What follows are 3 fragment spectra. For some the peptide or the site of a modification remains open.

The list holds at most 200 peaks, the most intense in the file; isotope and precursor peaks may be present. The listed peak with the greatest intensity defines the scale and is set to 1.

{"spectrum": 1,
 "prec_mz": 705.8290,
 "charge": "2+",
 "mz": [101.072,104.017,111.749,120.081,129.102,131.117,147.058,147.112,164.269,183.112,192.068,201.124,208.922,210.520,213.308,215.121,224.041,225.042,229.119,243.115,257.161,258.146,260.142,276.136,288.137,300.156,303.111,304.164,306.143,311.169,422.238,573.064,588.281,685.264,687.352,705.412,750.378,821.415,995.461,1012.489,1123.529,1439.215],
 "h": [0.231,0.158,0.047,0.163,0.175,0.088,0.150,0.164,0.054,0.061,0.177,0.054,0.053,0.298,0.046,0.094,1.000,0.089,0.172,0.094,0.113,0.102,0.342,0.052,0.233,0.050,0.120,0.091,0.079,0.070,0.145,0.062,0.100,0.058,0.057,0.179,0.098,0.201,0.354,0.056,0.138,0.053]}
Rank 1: LC[+71.0371]QC[+71.0371]AE[+14.0157]NAFQK (0.40); else something unlisted (0.60)
Matched peaks: 147.112 -> y(1), 422.238 -> y(3), 304.164 -> y(5)(2+), 750.378 -> y(6), 821.415 -> y(7), 995.461 -> y(8), 1123.529 -> y(9), 288.137 -> b(2), 129.102 -> y(1)-18, 257.161 -> y(2)-18, 258.146 -> y(2)-17, 260.142 -> a(2), 101.072 -> Q immonium, 120.081 -> F immonium

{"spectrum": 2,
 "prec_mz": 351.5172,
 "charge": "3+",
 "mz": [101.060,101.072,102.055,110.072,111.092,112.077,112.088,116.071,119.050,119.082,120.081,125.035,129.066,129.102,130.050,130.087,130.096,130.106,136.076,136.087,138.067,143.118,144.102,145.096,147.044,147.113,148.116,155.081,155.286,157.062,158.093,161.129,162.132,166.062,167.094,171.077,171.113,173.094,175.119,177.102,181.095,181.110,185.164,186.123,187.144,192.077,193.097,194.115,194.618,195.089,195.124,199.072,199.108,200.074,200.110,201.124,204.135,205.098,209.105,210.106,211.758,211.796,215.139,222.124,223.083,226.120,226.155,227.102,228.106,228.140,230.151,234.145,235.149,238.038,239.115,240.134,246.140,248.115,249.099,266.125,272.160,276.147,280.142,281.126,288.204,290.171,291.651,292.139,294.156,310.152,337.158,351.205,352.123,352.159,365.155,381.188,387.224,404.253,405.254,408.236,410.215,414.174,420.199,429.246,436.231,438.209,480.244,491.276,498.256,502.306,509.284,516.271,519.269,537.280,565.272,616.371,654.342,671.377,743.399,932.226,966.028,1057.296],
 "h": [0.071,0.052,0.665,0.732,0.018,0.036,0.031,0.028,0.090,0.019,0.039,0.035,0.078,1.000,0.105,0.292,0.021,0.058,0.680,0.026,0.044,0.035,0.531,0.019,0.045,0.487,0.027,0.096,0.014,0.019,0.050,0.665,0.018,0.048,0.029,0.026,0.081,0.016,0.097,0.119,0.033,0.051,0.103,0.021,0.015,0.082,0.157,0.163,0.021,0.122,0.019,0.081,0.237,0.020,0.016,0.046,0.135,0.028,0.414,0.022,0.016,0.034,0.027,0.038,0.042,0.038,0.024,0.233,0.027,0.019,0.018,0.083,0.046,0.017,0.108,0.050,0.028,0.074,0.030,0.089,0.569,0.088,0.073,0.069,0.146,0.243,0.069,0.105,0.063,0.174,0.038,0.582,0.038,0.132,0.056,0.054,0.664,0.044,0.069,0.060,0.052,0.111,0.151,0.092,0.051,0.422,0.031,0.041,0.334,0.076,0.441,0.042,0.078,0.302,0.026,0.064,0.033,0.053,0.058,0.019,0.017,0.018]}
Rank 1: TAHAGVEPE(me)K (0.90)
Matched peaks: 147.113 -> y(1), 290.171 -> y(2), 387.224 -> y(3), 194.115 -> y(3)(2+), 516.271 -> y(4), 743.399 -> y(7), 294.156 -> y(8)(3+), 173.094 -> b(2), 310.152 -> b(3), 381.188 -> b(4), 438.209 -> b(5), 537.280 -> b(6), 129.102 -> y(1)-18, 130.087 -> y(1)-17, 272.160 -> y(2)-18, 498.256 -> y(4)-18, 654.342 -> y(6)-18, 155.081 -> b(2)-18, 292.139 -> b(3)-18, 420.199 -> b(5)-18, 519.269 -> b(6)-18, 145.096 -> a(2), 410.215 -> a(5), 509.284 -> a(6), 266.125 -> int HAG, 280.142 -> int AHA, 102.055 -> E immonium, 110.072 -> H immonium, 148.116 -> y(1) iso1, 194.618 -> y(3)(2+) iso1

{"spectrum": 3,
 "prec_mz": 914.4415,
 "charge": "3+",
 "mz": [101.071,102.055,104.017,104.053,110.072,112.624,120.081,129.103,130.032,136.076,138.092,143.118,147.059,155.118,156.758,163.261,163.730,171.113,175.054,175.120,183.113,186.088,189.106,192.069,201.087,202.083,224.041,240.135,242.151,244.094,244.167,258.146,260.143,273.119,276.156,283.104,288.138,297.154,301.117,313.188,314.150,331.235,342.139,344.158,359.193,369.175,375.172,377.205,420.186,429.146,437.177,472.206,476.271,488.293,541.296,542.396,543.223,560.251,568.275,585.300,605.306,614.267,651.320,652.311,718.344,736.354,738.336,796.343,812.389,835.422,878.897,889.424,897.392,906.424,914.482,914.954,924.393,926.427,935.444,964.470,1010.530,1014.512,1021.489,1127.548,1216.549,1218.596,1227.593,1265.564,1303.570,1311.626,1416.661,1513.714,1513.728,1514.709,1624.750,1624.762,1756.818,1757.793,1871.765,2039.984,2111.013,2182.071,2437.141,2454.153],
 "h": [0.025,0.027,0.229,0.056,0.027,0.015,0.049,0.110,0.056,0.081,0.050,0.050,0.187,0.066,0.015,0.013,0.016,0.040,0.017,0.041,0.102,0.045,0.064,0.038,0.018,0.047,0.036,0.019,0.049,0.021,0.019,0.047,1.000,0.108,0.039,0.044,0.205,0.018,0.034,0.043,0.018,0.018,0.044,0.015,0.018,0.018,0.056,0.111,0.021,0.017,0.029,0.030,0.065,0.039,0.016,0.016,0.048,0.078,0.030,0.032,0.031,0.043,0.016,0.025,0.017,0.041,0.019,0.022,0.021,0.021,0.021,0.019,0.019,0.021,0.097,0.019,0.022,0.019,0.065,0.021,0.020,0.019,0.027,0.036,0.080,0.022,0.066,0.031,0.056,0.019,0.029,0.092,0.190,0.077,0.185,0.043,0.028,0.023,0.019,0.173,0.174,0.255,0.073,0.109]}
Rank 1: C[+71.0371]ISNAAAGILDQPLSHDEVMEVTEK (0.90)
Matched peaks: 276.156 -> y(2), 377.205 -> y(3), 189.106 -> y(3)(2+), 476.271 -> y(4), 605.306 -> y(5), 736.354 -> y(6), 835.422 -> y(7), 964.470 -> y(8), 1216.549 -> y(10), 1303.570 -> y(11), 1416.661 -> y(12), 1513.714 -> y(13), 1756.818 -> y(15), 878.897 -> y(15)(2+), 935.444 -> y(16)(2+), 2039.984 -> y(18), 2111.013 -> y(19), 2182.071 -> y(20), 2454.153 -> y(23), 1227.593 -> y(23)(2+), 288.138 -> b(2), 375.172 -> b(3), 560.251 -> b(5), 889.424 -> b(17)(2+), 129.103 -> y(1)-18, 258.146 -> y(2)-18, 359.193 -> y(3)-18, 718.344 -> y(6)-18, 1624.750 -> y(14)-17, 812.389 -> y(14)-18(2+), 926.427 -> y(16)-18(2+), 2437.141 -> y(23)-17, 1218.596 -> y(23)-18(2+), 543.223 -> b(5)-17, 614.267 -> b(6)-17, 147.059 -> a(1), 260.143 -> a(2), 143.118 -> int GI-28, 171.113 -> int GI, 186.088 -> int NA, 202.083 -> int SN, 242.151 -> int AGI, 244.094 -> int DQ, 273.119 -> int SNA, 313.188 -> int AAGI, 344.158 -> int SNAA, 101.071 -> Q immonium, 102.055 -> E immonium, 104.053 -> M immonium, 110.072 -> H immonium, 1514.709 -> y(13) iso1

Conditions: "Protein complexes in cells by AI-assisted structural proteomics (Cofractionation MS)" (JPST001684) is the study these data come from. The specimen is from Bacillus subtilis subsp. subtilis str. 168. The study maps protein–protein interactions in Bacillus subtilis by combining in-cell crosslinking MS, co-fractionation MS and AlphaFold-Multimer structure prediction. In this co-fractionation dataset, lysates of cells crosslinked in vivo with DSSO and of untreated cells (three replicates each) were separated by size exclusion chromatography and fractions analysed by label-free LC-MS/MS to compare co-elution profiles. Digested with trypsin. Run on Q Exactive.